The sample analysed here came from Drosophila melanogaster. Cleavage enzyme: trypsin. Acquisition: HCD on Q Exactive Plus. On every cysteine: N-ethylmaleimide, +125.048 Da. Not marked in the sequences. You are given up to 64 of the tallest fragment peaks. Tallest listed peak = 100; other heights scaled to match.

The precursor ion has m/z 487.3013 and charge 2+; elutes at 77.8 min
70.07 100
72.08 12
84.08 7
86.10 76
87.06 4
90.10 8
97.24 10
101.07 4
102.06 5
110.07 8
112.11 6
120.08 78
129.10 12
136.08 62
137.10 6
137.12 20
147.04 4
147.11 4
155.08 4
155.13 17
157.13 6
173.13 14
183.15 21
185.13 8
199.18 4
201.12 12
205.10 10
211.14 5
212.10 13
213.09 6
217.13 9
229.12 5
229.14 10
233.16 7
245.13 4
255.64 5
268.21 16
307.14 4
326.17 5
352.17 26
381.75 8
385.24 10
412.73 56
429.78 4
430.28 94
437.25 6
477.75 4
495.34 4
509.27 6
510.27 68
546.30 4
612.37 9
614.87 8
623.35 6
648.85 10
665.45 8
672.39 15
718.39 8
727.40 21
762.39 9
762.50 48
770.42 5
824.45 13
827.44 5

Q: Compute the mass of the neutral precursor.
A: It comes to 972.588 Da, via (m/z − 1.00728) × 2.

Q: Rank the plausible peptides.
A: GGPPGLGIGLK[Label:13C(6)15N(2)]
How sure: confident

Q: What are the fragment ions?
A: y1 155.13, y2 268.21, y5 495.34, y7 665.45, y8 762.50, y8^2+ 381.75, y9^2+ 430.28, b3 212.10, y1-18 137.12, a2 87.06, imm. P 70.07, imm. L/I 86.10

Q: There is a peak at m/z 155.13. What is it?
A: At m/z 155.13 the ion is y1, which denotes the last residue (K), charge 1+.

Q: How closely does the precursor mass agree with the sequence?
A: The m/z should be 487.2997 in theory, so the error is +3.4 ppm.